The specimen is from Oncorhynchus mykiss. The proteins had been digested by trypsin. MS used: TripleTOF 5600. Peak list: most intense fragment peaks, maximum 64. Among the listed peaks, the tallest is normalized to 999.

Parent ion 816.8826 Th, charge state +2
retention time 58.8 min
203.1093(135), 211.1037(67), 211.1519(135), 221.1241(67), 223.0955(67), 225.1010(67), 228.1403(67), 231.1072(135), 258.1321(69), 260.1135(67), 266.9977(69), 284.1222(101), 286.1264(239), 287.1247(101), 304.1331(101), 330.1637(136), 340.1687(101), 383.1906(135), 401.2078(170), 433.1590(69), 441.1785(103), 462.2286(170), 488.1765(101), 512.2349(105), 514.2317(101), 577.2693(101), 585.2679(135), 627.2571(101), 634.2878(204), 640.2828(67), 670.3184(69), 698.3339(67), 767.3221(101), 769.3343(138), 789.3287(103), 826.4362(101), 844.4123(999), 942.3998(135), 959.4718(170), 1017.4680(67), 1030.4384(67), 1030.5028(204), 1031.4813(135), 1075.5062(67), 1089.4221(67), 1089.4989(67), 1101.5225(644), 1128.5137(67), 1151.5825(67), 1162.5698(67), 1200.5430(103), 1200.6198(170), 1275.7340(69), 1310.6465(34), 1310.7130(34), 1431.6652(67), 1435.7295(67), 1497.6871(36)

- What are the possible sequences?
  MATEVAADPLGDEWK (99%)

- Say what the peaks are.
  284.1222 is internal ADP, 286.1264 is b3-18, 304.1331 is b3, 330.1637 is internal TEV, 383.1906 is internal DPLG, 462.2286 is y3, 488.1765 is internal GDEW, 512.2349 is internal PLGDE, 514.2317 is b5-18, 577.2693 is y4, 585.2679 is b6-18, 634.2878 is y5, 844.4123 is y7, 1030.5028 is y9, 1101.5225 is y10

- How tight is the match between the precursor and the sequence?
  Calculated m/z 816.8823 implies an error of +0.3 ppm.

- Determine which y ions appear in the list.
  y3, y4, y5, y7, y9 and y10.

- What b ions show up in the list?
  b3.

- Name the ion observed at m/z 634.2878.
  m/z 634.2878 represents y5, namely the last 5 residues (GDEWK), charge 1+.